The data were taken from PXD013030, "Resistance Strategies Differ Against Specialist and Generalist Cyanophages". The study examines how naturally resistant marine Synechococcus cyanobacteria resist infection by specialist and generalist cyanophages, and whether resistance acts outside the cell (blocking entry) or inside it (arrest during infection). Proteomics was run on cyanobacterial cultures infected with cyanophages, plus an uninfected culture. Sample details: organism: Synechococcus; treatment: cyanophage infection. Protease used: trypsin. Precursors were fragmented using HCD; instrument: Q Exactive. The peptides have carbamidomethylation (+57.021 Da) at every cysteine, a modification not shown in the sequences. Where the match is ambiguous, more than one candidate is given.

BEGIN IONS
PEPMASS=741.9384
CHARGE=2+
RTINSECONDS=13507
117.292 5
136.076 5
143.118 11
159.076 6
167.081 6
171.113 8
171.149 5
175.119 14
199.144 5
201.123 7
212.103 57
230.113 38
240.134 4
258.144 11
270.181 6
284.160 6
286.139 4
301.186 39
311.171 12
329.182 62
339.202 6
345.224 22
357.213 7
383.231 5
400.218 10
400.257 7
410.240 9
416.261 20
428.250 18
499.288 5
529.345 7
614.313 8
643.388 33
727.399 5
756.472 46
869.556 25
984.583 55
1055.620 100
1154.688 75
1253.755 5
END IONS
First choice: ASAVVADILNIAGIR
Reliability: high, 99%
PTMs: none | Elemental formula: C65H115N19O20 | Calculated mass: 1481.8566 Da | Precursor mass error: +3.8 ppm | Backbone bonds with an ion: 12 of 14 | Precursor neutral mass: 1481.862 Da | Order not shown by the fragments: A1-S2, G13-I14
Assigned peaks:
143.118: int. AV-CO
159.076: b2
171.113: int. AV
171.149: int. VV-CO
175.119: y1
199.144: int. VV
212.103: b3-H2O
230.113: b3
240.134: int. SAV-H2O
258.144: int. SAV
270.181: int. AVV
286.139: int. VAD
301.186: a4
311.171: b4-H2O
329.182: b4
345.224: y3
357.213: int. SAVV
400.257: a5
410.240: b5-H2O
416.261: y4
428.250: b5
499.288: b6
529.345: y5
614.313: b7
643.388: y6
727.399: b8
756.472: y7
869.556: y8
984.583: y9
1055.620: y10
1154.688: y11
1253.755: y12